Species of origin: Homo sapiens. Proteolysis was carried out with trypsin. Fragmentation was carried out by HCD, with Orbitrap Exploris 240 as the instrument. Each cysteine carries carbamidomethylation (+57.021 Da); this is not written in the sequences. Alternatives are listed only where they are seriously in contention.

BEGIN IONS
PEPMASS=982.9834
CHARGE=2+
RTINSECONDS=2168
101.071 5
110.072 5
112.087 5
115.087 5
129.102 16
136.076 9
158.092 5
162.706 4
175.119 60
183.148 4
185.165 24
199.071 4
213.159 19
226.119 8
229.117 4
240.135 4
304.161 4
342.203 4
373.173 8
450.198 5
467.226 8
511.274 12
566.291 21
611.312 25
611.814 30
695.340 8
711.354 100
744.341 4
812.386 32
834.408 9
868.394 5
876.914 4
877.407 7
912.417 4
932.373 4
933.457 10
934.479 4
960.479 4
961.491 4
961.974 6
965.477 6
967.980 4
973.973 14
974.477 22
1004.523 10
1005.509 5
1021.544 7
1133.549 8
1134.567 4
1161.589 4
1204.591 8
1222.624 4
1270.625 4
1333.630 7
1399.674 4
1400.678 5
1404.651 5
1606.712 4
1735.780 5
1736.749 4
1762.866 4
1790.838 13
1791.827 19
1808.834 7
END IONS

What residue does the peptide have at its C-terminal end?
Arginine, i.e. R.

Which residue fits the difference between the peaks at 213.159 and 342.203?
The gap is 129.044, which matches glutamate (E), residue mass 129.043.

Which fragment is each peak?
y1 +R 175.119, y2 +E 304.161, y3 +Y 467.226, y4 +V 566.291, y5 +E 695.340, y8 +AVR 1021.544, y8 2+ 511.274, y10 2+ +AE 611.312, y12 2+ +AE 711.354, y14 2+ +SD 812.386, y15 2+ +E 876.914, b2 +LV 213.159, b3 +E 342.203, b7 744.341, b12 1270.625, b13 +E 1399.674, b16 +VYE 1790.838, y1-NH3 158.092, y3-NH3 450.198, y6-NH3 834.408, y8-NH3 1004.523, y9-NH3 1133.549, y10-NH3 1204.591, y11-NH3 1333.630, y12-NH3 1404.651, y14-NH3 1606.712, y15-NH3 1735.780, y15-NH3 2+ 868.394, a2 185.165, prec-H2O 2+ 973.973, prec-NH3 2+ 974.477, internal VE 229.117, immonium R-NH3 112.087, immonium Y 136.076, y10 2+ 13C 611.814, b13 13C 1400.678, b16 13C 1791.827

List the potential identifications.
1. LVESDAEAEAVREVYER | 99%

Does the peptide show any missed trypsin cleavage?
The number of missed sites is 1: after R12.